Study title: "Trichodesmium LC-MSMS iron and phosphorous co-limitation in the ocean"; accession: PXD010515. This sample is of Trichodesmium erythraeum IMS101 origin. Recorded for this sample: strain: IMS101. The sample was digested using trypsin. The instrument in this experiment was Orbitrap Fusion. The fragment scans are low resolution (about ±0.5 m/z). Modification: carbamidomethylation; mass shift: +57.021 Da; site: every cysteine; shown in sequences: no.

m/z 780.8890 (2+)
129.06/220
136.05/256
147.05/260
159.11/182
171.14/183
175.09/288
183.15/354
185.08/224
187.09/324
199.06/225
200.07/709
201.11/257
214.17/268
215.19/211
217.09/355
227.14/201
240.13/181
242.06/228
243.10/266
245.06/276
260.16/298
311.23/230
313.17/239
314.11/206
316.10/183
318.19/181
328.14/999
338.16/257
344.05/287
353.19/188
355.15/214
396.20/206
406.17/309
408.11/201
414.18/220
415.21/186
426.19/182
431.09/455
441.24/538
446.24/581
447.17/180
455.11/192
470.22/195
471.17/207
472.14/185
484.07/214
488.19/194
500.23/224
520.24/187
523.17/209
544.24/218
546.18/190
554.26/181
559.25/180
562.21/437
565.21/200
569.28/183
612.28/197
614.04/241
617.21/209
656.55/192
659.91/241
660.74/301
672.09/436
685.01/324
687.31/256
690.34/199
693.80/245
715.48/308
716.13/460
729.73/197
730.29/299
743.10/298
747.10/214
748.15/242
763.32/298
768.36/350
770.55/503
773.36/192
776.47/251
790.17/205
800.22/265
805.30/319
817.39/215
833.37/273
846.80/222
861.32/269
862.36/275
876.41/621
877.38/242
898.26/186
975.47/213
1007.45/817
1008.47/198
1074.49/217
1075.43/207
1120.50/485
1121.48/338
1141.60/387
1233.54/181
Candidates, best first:
  AQQLIMADEDWLK, almost certain
Modifications: none; Molecular formula: C69H109N17O22S; Monoisotopic mass: 1559.7654 Da; Mass error: -1.2 ppm; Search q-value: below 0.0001; Organism: Trichodesmium erythraeum; Neutral mass: 1559.763 Da; Residues the ladder does not order: A1-Q2, E9-D10
Ion assignments:
328.14: b3
1007.45: y8
200.07: b2
876.41: y7
446.24: y3
441.24: b4
1120.50: y9
1121.48: y9 isotope
805.30: y6
260.16: y2
243.10: y2-NH3
147.05: y1
877.38: y7 isotope
129.06: y1-H2O
544.24: y4-NH3
690.34: y5
1008.47: y8 isotope
159.11: imm. W
554.26: b5
1233.54: y10
447.17: y3 isotope